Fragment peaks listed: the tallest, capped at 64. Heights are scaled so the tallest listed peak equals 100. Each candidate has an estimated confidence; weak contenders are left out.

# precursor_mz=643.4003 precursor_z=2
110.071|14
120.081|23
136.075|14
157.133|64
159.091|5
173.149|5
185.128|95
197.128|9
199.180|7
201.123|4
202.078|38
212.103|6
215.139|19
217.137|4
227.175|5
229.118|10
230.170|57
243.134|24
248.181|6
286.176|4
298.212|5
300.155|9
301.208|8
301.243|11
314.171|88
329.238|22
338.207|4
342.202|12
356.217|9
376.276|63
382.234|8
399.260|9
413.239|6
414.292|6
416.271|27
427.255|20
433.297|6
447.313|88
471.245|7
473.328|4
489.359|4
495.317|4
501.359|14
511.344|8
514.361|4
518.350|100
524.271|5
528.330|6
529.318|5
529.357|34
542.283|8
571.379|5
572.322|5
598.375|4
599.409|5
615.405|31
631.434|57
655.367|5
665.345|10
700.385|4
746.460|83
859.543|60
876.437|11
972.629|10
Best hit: ALEILDLAAK[TMT6plex] (more likely than not); ALELLDLAAK[TMT6plex] (less likely)
Peak labels (top candidate):
y1 376.28
y2 447.31
y3 518.35
y4 631.43
y5 746.46
y6 859.54
y7 972.63
b2 185.13
b3 314.17
b4 427.26
b6 655.37
a2 157.13
a3 286.18
a4 399.26
int. IL-CO 199.18
int. LD-CO 201.12
int. LE-CO 215.14
int. IL 227.18
int. LD 229.12
int. LE 243.13
int. DLA 300.16
int. LEI-H2O 338.21
int. ILD 342.20
int. LEI 356.22
int. LDLA 413.24
int. EILD 471.25
tag ion 230.17

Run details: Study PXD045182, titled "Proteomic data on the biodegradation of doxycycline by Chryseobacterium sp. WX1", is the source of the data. Source organism: Chryseobacterium sp. P567. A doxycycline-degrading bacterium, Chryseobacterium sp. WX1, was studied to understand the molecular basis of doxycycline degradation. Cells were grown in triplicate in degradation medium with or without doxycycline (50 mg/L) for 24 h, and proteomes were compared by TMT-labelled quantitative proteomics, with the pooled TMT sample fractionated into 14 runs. The sample: strain: WX1; material: cells; time: 24 h; medium: doxycycline degradation medium. Enzyme: trypsin. Data were collected with HCD fragmentation on Orbitrap Exploris 480.